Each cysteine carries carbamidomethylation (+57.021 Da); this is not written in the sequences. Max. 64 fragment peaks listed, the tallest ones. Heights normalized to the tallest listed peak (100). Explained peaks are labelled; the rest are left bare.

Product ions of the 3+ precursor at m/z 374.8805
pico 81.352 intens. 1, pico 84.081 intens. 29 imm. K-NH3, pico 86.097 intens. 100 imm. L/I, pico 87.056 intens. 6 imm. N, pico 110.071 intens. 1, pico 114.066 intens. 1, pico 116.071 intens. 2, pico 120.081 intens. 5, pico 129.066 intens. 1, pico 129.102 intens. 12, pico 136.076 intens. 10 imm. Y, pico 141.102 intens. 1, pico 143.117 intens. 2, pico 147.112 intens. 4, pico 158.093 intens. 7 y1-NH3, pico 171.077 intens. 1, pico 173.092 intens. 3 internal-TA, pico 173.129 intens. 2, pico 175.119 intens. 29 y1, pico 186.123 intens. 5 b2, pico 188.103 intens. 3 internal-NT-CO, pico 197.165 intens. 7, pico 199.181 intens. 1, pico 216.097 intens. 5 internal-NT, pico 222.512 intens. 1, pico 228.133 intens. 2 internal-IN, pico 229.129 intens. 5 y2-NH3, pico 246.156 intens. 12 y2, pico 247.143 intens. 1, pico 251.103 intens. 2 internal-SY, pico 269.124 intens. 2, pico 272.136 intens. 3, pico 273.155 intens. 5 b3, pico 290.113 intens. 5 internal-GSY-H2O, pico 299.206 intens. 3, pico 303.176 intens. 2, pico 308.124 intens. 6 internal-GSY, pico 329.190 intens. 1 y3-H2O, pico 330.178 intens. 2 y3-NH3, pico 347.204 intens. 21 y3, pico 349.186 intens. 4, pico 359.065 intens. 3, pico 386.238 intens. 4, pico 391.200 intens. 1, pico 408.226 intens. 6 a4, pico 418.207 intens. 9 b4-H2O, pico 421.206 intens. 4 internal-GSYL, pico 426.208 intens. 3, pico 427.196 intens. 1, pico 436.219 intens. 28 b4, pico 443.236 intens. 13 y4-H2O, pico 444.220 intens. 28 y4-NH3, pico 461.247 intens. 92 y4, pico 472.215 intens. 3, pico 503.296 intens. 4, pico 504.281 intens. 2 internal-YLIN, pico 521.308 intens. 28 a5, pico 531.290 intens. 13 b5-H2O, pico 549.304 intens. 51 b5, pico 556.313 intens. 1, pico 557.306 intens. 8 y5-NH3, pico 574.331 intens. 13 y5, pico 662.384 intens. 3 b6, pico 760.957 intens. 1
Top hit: KGSYLINTAR (almost certain)
PTMs: none
Error: +0.3 ppm
Explained intensity: 87%
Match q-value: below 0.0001
Measured neutral mass: 1121.620 Da

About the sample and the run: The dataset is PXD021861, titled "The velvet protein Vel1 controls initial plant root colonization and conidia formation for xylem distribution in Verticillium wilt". Species sampled: Verticillium dahliae JR2. The sample: strain: JR2; material: mycelium; medium: potato dextrose medium; time: 72 h growth; extract: GFP-Trap affinity pull-down. Proteins were subjected to digestion with trypsin. The peptides were measured on Q Exactive HF. Multiply charged fragments may be listed at their singly charged m/z, since the data were charge-deconvoluted.